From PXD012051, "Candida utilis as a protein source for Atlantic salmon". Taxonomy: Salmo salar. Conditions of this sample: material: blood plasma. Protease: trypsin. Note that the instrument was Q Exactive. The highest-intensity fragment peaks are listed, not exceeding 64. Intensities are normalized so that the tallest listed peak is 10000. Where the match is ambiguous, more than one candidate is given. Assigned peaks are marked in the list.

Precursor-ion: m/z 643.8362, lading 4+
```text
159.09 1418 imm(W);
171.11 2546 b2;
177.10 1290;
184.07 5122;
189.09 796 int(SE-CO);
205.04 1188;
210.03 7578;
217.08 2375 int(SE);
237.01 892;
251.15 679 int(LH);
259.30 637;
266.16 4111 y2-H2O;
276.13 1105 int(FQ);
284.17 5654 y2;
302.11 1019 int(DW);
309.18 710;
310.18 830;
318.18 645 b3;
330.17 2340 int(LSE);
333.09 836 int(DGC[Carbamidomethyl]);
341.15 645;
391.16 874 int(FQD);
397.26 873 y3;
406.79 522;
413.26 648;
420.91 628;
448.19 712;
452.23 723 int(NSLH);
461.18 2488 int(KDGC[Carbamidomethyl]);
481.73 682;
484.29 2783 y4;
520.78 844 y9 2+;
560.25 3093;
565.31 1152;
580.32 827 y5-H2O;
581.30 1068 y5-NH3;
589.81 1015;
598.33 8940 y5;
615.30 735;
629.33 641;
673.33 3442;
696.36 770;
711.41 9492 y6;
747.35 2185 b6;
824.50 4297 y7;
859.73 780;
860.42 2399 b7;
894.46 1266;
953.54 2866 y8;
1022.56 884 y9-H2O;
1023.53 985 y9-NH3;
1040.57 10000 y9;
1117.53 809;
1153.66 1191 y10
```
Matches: {"LGFQDWLKDGC[Carbamidomethyl]VLSELINSLHK": "99%"}
Error: +0.1 ppm; Explained intensity: 68%; Stretches of unproven order: L1-G2, Q4-W6, K8-V12, H21-K22